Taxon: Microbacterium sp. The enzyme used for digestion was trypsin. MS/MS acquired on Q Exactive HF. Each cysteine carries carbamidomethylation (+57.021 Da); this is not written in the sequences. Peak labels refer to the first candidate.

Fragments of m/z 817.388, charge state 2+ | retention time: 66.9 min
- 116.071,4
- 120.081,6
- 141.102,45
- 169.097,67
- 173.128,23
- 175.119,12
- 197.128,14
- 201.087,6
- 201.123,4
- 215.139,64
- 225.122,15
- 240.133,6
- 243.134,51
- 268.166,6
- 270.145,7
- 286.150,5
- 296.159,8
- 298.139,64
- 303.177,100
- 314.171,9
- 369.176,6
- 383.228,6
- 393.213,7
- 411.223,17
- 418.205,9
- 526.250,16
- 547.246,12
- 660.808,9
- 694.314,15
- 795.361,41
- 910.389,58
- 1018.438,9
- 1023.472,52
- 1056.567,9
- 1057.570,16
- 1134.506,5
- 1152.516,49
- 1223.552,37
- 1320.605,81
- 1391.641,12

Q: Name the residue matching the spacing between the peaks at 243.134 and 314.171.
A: Measured gap 71.037 versus residue mass 71.037: a match to alanine (A).

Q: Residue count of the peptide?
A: It contains 14 residues.

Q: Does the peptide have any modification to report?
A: No, nothing to report.

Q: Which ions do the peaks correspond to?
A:
m/z 120.081: immonium F
m/z 141.102: AP-CO internal
m/z 169.097: AP internal
m/z 175.119: y1
m/z 201.087: AE internal
m/z 215.139: a2
m/z 225.122: b2-H2O
m/z 240.133: APA internal
m/z 243.134: b2
m/z 286.150: y2-NH3
m/z 296.159: b3-H2O
m/z 298.139: PAE internal
m/z 303.177: y2
m/z 314.171: b3
m/z 369.176: APAE internal
m/z 383.228: a4
m/z 393.213: b4-H2O
m/z 411.223: b4
m/z 418.205: y3
m/z 526.250: PAELD internal
m/z 547.246: y4
m/z 660.808: y11++
m/z 694.314: y5
m/z 795.361: y6
m/z 910.389: y7
m/z 1023.472: y8
m/z 1134.506: y9-H2O
m/z 1152.516: y9
m/z 1223.552: y10
m/z 1320.605: y11
m/z 1391.641: y12

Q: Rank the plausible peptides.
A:
- ELAPAELDTFEDQR: 99%

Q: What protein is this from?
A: Large ribosomal subunit protein uL29 (rpmC, A0A4Y4B184, Microbacterium maritypicum), residues 7 to 20.